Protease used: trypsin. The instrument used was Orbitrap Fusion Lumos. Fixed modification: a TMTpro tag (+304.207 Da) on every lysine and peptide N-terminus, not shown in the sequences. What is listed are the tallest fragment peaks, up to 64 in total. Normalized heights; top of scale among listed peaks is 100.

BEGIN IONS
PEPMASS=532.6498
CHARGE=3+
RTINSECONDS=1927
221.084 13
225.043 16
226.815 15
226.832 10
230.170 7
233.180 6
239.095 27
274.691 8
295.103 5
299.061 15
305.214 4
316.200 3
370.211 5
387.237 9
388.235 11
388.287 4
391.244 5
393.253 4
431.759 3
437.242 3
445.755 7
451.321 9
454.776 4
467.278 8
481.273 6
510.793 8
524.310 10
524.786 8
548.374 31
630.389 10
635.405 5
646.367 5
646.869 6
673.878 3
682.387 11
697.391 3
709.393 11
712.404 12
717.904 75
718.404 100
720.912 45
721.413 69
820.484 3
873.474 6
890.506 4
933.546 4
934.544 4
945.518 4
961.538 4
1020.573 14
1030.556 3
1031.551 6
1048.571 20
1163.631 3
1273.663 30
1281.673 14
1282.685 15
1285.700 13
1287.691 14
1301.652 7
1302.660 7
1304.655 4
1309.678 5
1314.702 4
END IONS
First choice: SRVENASPK, high, 99%
Formula: C56[13C]14H120N16[15N]4O21
Precursor error: -0.8 ppm
Intensity explained: 20%
Cleavages seen: 5 of 8
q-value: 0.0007
Precursor neutral mass: 1594.928 Da
Peak identities:
y2++ 274.691
cleaved tag 305.214
b5-NH3++ 437.242
b5++ 445.755
y1 451.321
b6++ 481.273
b7++ 524.786
y2 548.374
b3-NH3 630.389
y3 635.405
y5 820.484
b5-NH3 873.474
b5 890.506
a6 933.546
a6 iso1 934.544
b6 961.538
a7 1020.573
b7-H2O 1030.556
b7-NH3 1031.551
b7 1048.571